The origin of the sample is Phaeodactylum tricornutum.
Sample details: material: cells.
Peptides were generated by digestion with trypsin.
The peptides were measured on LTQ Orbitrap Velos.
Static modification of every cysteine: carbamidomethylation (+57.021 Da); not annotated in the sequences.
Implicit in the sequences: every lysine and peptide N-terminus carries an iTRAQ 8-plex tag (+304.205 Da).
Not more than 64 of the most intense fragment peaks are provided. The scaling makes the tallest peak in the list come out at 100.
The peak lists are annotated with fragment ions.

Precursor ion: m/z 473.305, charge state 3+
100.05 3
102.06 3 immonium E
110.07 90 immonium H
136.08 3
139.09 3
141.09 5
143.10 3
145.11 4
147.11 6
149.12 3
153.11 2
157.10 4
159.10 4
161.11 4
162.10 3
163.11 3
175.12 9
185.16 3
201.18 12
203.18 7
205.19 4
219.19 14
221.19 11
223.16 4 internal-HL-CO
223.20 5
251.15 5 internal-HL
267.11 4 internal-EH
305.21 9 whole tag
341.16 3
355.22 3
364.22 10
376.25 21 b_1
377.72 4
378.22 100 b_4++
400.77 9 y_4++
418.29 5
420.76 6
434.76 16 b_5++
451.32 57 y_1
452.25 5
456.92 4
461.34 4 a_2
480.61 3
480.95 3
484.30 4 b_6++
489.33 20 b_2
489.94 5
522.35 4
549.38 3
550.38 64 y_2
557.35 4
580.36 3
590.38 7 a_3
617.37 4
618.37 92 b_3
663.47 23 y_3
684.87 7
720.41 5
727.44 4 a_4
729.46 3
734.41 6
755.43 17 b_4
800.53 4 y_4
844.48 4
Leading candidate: ALEHLVK
Match confidence: very high, 99%
Monoisotopic mass: 1416.8914 Da | Share of listed intensity explained: 73% | Cleavages seen: 6 of 6 | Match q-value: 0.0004 | Species: Phaeodactylum tricornutum | Precursor neutral mass: 1416.893 Da | Residues whose order the peaks leave open: none